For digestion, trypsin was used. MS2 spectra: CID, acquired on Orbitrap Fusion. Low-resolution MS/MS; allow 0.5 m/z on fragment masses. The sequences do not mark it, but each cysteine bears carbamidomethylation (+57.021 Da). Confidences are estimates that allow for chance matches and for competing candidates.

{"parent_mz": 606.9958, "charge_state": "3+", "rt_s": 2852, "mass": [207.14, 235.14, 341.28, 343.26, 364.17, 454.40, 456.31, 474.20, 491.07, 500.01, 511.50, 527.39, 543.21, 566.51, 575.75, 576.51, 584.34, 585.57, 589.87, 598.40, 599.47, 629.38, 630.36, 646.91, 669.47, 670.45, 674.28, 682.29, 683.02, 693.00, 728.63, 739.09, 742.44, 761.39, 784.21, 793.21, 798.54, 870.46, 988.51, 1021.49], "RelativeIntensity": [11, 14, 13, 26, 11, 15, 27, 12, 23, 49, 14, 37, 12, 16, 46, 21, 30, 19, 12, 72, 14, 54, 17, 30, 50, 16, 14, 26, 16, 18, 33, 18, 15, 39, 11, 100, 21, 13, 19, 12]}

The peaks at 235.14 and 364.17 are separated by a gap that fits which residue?
The gap amounts to 129.03; the matching residue is glutamate (E) at residue mass 129.04.

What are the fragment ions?
207.14	a2
235.14	b2
343.26	y3
364.17	b3
456.31	y4
511.50	b9^2
527.39	y5
575.75	b10^2
598.40	y6
599.47	y6 iso1
646.91	b12^2
669.47	y7
670.45	y7 iso1
682.29	b13^2
693.00	y13^2
728.63	y14^2
739.09	b14^2
761.39	b7-18
793.21	y15^2
798.54	y8
1021.49	b9

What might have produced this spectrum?
YAEASKEELEAAAIPVK, probability 99%

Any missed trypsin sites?
Yes, 1; the enzyme did not cut after K6.

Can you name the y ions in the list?
y3, y4, y5, y6, y7, y8, y13, y14 and y15.

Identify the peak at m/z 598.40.
m/z 598.40, ion y6, the last 6 residues (AAIPVK), charge 1+.